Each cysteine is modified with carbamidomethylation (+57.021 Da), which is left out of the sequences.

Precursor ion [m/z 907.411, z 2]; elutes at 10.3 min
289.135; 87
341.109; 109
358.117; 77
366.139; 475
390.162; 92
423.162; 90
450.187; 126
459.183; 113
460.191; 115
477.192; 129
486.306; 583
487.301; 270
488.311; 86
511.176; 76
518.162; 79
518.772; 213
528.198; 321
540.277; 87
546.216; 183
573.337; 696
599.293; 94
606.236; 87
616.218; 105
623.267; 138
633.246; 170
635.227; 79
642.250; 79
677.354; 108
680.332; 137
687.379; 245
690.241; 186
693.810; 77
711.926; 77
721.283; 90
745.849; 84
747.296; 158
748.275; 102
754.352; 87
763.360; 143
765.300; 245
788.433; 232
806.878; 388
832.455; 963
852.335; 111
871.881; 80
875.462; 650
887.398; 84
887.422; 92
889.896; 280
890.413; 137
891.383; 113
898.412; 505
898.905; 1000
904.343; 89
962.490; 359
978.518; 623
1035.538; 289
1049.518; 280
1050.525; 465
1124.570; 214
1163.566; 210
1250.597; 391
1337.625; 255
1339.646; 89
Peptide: SNSSTSSNSSSTNSPLTR
Confidence in the match: near certain
Close rivals: -
Modifications: none; Chemical formula: C68H116N24O34; Backbone bonds with an ion: 12 of 17; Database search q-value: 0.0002; Termini: one end was not made by the enzyme; Stretches of unproven order: S1-N2, S4-T5, P15-R18
Peak labels:
  486.306 y4
  573.337 y5
  687.379 y6
  788.433 y7
  875.462 y8
  962.490 y9
  1049.518 y10
  1163.566 y11
  1250.597 y12
  1337.625 y13
  763.360 y15++
  806.878 y16++
  477.192 b5
  765.300 b8
  852.335 b9
  754.352 y15-H2O++
  459.183 b5-H2O
  546.216 b6-H2O
  633.246 b7-H2O
  747.296 b8-H2O
  748.275 b8-NH3
  898.412 precursor-H2O++
  898.905 precursor-NH3++
  390.162 int(NSST)

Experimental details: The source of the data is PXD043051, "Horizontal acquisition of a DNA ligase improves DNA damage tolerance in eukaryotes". Sample origin: Adineta vaga. Sample details: material: whole animal soluble protein extract. Proteins were digested with trypsin. Acquisition instrument: timsTOF Pro.